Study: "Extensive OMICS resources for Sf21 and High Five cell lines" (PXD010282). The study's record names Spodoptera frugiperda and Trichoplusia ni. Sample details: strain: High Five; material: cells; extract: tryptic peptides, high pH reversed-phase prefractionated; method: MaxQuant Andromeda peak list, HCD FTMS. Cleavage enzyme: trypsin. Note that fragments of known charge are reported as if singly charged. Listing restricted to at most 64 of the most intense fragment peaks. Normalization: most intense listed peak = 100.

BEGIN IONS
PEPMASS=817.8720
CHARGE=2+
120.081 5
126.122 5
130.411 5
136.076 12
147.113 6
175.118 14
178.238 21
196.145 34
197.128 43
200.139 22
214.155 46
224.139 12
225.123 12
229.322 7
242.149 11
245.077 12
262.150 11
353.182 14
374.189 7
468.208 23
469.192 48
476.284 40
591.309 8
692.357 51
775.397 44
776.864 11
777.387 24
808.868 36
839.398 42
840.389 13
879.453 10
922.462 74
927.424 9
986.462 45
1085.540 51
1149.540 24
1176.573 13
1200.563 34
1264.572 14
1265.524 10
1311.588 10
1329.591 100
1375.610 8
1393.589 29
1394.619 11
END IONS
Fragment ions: 175.118 -> y1 +R; 262.150 -> y2 +S; 476.284 -> y4 +TI; 591.309 -> y5 +D; 692.357 -> y6 +T; 839.398 -> y7 +M(ox); 986.462 -> y8 +F; 1149.540 -> y9 +Y; 1264.572 -> y10 +D; 1393.589 -> y11 +E; 242.149 -> b2 +QL; 775.397 -> y7-CH4SO; 922.462 -> y8-CH4SO; 1329.591 -> y11-CH4SO; 1375.610 -> y11-H2O; 224.139 -> b2-H2O; 225.123 -> b2-NH3; 353.182 -> b3-H2O; 468.208 -> b4-H2O; 469.192 -> b4-NH3; 214.155 -> a2; 808.868 -> parent-H2O++; 245.077 -> int(ED); 120.081 -> immonium F; 136.076 -> immonium Y
Peptide: QLEDYFM(ox)TDTISR - near certain
Theoretical neutral mass: 1633.7294 Da
Intensity explained: 68%
Bond coverage: 10 of 12
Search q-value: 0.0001
Order taken from the database: Q1-L2, T10-I11